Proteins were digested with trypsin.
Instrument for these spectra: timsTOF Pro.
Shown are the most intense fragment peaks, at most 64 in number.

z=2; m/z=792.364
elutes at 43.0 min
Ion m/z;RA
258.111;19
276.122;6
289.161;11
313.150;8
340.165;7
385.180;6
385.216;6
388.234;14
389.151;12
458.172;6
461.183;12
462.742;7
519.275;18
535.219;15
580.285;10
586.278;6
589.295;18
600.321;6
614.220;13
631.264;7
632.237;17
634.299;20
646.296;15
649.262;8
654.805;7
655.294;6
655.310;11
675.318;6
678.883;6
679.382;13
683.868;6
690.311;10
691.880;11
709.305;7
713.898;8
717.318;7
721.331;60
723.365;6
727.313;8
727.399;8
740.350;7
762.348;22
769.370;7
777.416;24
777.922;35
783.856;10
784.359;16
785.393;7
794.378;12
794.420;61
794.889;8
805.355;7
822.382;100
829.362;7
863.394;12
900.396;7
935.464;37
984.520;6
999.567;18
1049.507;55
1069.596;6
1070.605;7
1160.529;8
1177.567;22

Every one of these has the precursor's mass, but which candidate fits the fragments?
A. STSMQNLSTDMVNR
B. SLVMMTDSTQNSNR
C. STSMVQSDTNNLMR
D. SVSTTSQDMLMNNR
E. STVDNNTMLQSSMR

A = STSMQNLSTDMVNR. The b and y ions that match come to 14 for A, 1 for B, 7 for C, 1 for D and 1 for E.

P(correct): 0.90
Not ruled out: STSMQNLTSDMVNR (0.05)
Peaks accounted for (first sequence): {"y2 +NR": 289.16, "y3 +V": 388.23, "y4 +M": 519.28, "y5 +D": 634.30, "y7 +ST": 822.38, "y8 +L": 935.46, "y9 +N": 1049.51, "y10 +Q": 1177.57, "y10^2": 589.30, "y11^2 +M": 654.81, "b3 +STS": 276.12, "b5 +MQ": 535.22, "b6 +N": 649.26, "b7 +L": 762.35, "y7-NH3": 805.36, "y10-NH3": 1160.53, "y10-H2O^2": 580.29, "y11-NH3^2": 646.30, "b3-H2O": 258.11, "b4-H2O": 389.15, "b6-NH3": 632.24, "precursor-NH3^2": 783.86, "int. SMQN": 461.18, "y11^2+i": 655.31, "precursor-NH3^2+i": 784.36}